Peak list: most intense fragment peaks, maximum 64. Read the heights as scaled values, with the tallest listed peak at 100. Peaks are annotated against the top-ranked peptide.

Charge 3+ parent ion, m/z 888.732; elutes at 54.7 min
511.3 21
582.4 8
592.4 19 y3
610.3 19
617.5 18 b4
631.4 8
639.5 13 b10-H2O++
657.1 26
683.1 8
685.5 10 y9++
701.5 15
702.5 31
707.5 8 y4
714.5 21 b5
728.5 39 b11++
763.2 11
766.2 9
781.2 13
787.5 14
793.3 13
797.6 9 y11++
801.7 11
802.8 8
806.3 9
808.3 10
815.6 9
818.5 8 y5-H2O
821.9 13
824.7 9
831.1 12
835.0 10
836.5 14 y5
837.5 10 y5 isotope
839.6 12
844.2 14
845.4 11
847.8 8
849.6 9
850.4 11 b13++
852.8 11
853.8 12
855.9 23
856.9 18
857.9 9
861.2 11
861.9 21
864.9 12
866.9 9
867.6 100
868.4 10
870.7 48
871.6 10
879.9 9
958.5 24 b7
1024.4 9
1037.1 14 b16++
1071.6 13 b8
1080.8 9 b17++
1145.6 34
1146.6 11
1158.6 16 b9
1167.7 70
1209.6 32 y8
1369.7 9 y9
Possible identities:
#1 [TMT6plex]-DSGQPEDLSHC[Carbamidomethyl]PM[Oxidation]EEDSEK[TMT6plex] (confidence 70%)
#2 [TMT6plex]-DSGQPEDLSHC[Carbamidomethyl]P[Oxidation]MEEDSEK[TMT6plex] (confidence 25%)
The fragments leave the site open.
From protein: Double-stranded RNA-specific adenosine deaminase (Adar, Q99MU3); Protein positions: 530-548; Protein's organism: Mus musculus; Precursor neutral mass: 2663.174 Da

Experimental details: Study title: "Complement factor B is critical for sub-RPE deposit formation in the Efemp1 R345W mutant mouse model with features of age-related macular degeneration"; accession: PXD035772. Sample source (organism): Mus musculus. Proteins were subjected to digestion with trypsin. Fragmentation was carried out by CID, with Orbitrap Fusion Lumos as the instrument. Fragment masses are of low resolution, good to about 0.5 m/z.